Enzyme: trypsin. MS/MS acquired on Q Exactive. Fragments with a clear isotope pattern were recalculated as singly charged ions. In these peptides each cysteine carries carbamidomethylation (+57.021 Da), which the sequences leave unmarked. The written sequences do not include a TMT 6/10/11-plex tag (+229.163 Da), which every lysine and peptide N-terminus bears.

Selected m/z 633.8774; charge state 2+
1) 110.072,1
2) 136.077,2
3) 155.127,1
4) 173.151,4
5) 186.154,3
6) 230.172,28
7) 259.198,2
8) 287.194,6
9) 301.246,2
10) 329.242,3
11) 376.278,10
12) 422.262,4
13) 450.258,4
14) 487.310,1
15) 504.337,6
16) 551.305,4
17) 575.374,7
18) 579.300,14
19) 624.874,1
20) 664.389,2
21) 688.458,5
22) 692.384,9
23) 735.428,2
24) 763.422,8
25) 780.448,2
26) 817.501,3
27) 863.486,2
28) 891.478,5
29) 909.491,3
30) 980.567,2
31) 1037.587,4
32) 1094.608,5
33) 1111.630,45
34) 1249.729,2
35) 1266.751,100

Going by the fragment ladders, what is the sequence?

Neutral mass 1265.740 Da (precursor m/z 633.8774, 2+).

The y ladder begins at 19.018 (water plus a proton) and is read from the C-terminus:
y1 376.278: +357.260 = K(+229.16)
y2 504.337: +128.059 = Q
y3 575.374: +71.037 = A
y4 688.458: +113.084 = L/I
y5 817.501: +129.043 = E
y6 980.567: +163.066 = Y
Final y -> MH+: 286.18 = G with the terminal +229.16

Stepping through the b ions from the N-terminus, beginning from a proton (1.007):
b1 287.194: +286.187 = G with the terminal +229.16
b2 450.258: +163.064 = Y
b3 579.300: +129.042 = E
b4 692.384: +113.084 = L/I
b5 763.422: +71.038 = A
b6 891.478: +128.056 = Q
Interval from the last b ion to the full peptide (MH+ less H2O): 357.26 = K(+229.16)

With a calculated mass of 1265.739 Da, GYELAQK is the matched peptide. The masses do not tell L from I, so that choice is not read from the ladders.

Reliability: confident, 99%
Peak identities:
136.08: Imm-Y
230.17: cleaved tag
259.20: a1
287.19: b1
376.28: y1
422.26: a2
450.26: b2
487.31: y2-NH3
504.34: y2
551.31: a3
575.37: y3
579.30: b3
624.87: precursor-H2O++
664.39: a4
688.46: y4
692.38: b4
735.43: a5
763.42: b5
817.50: y5
863.49: a6
891.48: b6
980.57: y6
1266.75: precursor